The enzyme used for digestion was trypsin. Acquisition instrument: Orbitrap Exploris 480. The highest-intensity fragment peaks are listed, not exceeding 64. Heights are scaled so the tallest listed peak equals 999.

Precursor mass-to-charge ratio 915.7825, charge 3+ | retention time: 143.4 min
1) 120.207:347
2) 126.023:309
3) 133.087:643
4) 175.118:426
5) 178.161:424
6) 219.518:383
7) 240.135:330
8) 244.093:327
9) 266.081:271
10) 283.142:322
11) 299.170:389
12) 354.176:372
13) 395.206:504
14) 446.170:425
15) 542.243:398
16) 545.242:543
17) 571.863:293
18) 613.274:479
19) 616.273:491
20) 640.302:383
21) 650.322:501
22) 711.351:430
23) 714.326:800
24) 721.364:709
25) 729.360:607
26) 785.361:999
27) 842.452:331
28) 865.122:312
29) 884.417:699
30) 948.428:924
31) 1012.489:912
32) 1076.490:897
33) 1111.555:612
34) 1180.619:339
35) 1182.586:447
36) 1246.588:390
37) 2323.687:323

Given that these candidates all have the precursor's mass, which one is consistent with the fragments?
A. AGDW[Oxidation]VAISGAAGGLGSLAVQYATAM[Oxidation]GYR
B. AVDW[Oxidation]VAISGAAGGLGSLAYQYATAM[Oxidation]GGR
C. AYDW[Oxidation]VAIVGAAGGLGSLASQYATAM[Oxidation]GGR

A - AGDW[Oxidation]VAISGAAGGLGSLAVQYATAM[Oxidation]GYR. The matched b and y ions number 14 for A, 1 for B and 1 for C.

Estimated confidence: 0.90
Ion assignments: y7 785.361 | y8 948.428 | y9-CH4SO 1012.489 | y9 1076.490 | y6 714.326 | y7-CH4SO 721.364 | y10-CH4SO 1111.555 | b7 729.360 | b5 545.242 | y3 395.206 | b6 616.273 | y5 613.274 | b7-H2O 711.351 | y1 175.118 | b4 446.170 | y4 542.243 | y11 1246.588 | internal-AVQ 299.170 | b3 244.093